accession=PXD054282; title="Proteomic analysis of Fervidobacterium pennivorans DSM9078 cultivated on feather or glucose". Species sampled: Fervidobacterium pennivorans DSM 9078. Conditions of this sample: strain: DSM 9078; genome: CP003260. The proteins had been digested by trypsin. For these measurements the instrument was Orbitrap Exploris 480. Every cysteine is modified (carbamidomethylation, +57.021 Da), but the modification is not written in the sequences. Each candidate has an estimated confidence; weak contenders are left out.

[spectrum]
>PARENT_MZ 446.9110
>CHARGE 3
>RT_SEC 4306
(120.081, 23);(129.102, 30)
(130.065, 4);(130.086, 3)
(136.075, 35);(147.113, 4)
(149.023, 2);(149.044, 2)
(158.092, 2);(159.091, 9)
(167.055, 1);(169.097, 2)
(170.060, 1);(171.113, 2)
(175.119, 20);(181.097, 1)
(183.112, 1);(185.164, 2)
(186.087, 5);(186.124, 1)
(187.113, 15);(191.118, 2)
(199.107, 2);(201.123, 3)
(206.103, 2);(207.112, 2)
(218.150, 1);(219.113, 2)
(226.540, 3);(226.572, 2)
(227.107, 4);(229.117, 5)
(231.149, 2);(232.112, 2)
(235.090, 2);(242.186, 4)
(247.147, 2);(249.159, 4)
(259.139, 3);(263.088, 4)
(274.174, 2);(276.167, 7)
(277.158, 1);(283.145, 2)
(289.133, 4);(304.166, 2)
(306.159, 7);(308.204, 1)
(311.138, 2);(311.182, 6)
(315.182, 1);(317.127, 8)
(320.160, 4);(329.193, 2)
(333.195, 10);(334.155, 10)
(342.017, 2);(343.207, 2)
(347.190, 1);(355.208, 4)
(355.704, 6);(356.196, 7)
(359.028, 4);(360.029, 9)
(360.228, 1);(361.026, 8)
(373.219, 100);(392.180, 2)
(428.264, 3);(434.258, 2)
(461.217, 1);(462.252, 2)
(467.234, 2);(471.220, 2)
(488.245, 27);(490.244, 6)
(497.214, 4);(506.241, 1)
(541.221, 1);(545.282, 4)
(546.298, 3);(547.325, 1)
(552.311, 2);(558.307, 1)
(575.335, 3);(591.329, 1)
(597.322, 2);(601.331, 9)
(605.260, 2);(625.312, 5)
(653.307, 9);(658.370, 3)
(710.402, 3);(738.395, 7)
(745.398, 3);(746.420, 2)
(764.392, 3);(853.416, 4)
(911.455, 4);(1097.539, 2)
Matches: {"IKWFYIDPTR": "near certain"}
Mods: none | Formula: C66H95N15O15 | Error: -1.5 ppm | Explained intensity: 61% | Cleavages seen: 8 of 9 | Protein match: Polyribonucleotide nucleotidyltransferase (pnp, H9U9Z9) | Species: Fervidobacterium pennivorans | Precursor neutral mass: 1337.711 Da | Residues whose order the peaks leave open: I1-K2
Peak annotations: {"imm(F)": 120.081, "imm(Y)": 136.075, "y1-NH3": 158.092, "imm(W)": 159.091, "internal PT-CO": 171.113, "y1": 175.119, "internal PT-H2O": 181.097, "y3²⁺": 187.113, "internal PT": 199.107, "internal ID-CO": 201.123, "internal ID": 229.117, "b2": 242.186, "y2-NH3": 259.139, "y2": 276.167, "internal FY-CO": 283.145, "internal WF-CO": 306.159, "internal FY": 311.138, "internal KW": 315.182, "internal WF": 334.155, "y3-H2O": 355.208, "y3-NH3": 356.196, "y3": 373.219, "internal YID": 392.180, "b3": 428.264, "internal KWF": 462.252, "y4-NH3": 471.220, "y4": 488.245, "internal WFY": 497.214, "b4-NH3": 558.307, "b4": 575.335, "y5": 601.331, "internal KWFY": 625.312, "a5": 710.402, "b5": 738.395, "y6": 764.392, "y7": 911.455, "y8": 1097.539}